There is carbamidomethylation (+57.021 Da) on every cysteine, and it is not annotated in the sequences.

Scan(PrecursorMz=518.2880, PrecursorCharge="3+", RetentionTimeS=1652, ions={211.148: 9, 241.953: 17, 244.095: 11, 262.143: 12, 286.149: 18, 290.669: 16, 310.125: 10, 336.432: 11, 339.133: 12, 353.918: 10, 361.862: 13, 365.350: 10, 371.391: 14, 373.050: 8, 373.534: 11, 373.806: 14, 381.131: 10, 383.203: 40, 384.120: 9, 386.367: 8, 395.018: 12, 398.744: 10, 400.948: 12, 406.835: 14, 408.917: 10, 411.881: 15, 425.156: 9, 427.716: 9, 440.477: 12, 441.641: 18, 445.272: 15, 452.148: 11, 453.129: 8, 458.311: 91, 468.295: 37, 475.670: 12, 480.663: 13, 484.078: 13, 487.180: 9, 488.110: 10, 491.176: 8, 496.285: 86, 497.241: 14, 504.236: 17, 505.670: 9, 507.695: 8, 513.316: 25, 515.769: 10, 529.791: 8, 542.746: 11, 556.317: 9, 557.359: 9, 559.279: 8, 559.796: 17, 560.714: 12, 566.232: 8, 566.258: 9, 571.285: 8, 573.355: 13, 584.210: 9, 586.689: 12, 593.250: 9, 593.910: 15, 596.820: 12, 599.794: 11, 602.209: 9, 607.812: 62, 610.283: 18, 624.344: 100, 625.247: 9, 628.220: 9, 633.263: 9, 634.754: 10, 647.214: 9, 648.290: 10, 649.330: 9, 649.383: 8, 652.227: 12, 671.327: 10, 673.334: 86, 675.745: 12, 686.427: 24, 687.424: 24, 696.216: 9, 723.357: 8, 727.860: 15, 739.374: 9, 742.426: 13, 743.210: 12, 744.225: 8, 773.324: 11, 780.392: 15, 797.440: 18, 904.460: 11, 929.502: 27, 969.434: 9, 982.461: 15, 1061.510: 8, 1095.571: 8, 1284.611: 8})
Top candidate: REPIQDQDIIVAR [65%]; or REPLQDQDIIVAR [35%]
Ions assigned, assuming the first: b2 = 286.15, b3 = 383.20, y7-H2O 2+ = 398.74, y4 = 458.31, a4 = 468.30, internal-QDQD = 487.18, b4 = 496.29, b5 = 624.34, y6 = 686.43, b6 = 739.37, y7-NH3 = 797.44, y8 = 929.50, b8 = 982.46

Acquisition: The sample is from Caulobacter vibrioides NA1000. The sample: strain: NA1000; medium: PYE. The digest was prepared with trypsin. Acquired on timsTOF Pro.